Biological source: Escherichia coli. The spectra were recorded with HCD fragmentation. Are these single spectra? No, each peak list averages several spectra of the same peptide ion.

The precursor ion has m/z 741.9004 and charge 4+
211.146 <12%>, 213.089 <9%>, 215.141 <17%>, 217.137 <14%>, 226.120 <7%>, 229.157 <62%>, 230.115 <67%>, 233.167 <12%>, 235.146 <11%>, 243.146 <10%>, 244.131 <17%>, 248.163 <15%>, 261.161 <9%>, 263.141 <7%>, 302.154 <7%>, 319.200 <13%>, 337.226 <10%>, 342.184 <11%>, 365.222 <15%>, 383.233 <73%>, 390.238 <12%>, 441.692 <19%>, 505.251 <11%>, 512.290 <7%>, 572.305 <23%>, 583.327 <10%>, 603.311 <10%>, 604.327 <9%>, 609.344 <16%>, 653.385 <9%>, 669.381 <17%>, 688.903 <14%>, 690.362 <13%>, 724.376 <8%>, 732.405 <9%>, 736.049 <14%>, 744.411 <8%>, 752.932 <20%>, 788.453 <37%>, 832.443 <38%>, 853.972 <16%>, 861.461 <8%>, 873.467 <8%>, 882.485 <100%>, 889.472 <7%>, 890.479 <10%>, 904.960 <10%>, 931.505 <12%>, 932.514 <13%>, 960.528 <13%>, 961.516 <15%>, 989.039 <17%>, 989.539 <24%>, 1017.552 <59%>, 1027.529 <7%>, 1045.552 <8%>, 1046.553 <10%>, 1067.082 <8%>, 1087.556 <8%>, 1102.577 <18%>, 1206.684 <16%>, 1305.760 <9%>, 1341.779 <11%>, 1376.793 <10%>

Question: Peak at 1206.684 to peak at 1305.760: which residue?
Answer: It works out to 99.076, which fits valine (V) (residue mass 99.068).

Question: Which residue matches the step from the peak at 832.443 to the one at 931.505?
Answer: Gap of 99.062 observed, consistent with residue mass 99.068 for valine (V).

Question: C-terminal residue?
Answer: Lysine (K)

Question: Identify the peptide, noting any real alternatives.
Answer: AQKPMLYVGGGVGMAQAVSALREFLAATK
ID confidence: 99%

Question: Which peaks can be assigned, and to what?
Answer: 226.120: int(AAT-H2O); 233.167: int(FL-CO); 235.146: int(YV-CO); 244.131: int(AAT); 248.163: y2+; 261.161: int(FL); 263.141: int(YV); 319.200: y3+; 342.184: int(PML); 390.238: y4+; 505.251: int(PMLY); 604.327: int(PMLYV); 653.385: y12++; 669.381: b6+; 688.903: y13++; 744.411: y14-NH3++; 752.932: y14++; 788.453: y15++; 832.443: b7+; 853.972: y16++; 873.467: y17-H2O++; 882.485: y17++; 931.505: b8+; 932.514: b8+ M+1; 960.528: y19++; 989.039: y20++; 989.539: y20++ M+1; 1017.552: y21++; 1045.552: b10+; 1046.553: b10+ M+1; 1067.082: y22++; 1102.577: b11+; 1206.684: y11+; 1305.760: y12+; 1376.793: y13+

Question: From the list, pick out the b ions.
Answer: b6, b7, b8, b10 and b11.

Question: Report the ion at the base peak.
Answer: At m/z 882.485: y17++, corresponding to the last 17 residues (GMAQAVSALREFLAATK), charge 2+.